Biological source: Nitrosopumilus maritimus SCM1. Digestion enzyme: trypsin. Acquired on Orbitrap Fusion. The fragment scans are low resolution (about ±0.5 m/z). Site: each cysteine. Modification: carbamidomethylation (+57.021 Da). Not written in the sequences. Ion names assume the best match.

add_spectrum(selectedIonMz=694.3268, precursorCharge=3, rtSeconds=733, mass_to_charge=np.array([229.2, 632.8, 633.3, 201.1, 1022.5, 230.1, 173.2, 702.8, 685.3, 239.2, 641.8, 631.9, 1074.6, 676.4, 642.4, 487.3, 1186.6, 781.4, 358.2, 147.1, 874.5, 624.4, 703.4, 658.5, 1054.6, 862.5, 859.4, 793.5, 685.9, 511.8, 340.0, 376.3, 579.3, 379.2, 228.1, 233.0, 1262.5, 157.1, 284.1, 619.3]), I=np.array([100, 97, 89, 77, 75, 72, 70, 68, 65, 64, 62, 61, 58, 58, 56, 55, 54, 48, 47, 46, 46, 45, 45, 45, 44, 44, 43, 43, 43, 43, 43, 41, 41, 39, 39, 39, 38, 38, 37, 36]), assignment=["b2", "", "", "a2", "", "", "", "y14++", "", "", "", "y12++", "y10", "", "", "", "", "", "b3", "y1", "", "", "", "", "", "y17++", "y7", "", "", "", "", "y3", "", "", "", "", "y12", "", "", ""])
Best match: LDEYGVAASTGSACSVHTQK
Certainty: fairly high
Alternatives: none
Mods: only the fixed ones; Elemental formula: C86H137N25O33S; Calculated mass: 2079.9531 Da; Precursor mass error: +2.6 ppm; Explained intensity: 29%; Cleavages seen: 8 of 19; Organism: Nitrosopumilus maritimus; Observed mass: 2079.959 Da